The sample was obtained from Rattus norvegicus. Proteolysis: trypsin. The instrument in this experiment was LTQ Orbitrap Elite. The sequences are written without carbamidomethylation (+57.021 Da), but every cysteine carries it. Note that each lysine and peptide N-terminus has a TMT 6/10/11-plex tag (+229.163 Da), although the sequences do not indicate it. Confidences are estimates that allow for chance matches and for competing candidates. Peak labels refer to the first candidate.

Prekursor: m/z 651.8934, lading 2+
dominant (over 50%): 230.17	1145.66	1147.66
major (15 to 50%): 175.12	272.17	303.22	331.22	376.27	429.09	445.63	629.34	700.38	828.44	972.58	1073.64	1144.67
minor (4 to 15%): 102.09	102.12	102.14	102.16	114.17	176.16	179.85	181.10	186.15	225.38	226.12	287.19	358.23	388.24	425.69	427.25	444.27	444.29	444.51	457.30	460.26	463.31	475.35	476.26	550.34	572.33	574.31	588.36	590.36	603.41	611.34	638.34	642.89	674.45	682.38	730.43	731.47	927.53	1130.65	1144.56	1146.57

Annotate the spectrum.
376.27 [y1], 475.35 [y2], 603.41 [y3], 674.45 [y4], 731.47 [y5], 972.58 [y8], 331.22 [b1], 388.24 [b2], 572.33 [b4], 629.34 [b5], 700.38 [b6], 828.44 [b7], 927.53 [b8], 611.34 [b5-H2O], 682.38 [b6-H2O], 303.22 [a1], 457.30 [a3], 642.89 [parent-H2O²⁺], 230.17 [cleaved tag]

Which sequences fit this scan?
TGPSGAQVK
Chance of being right: 0.99
Other candidates: none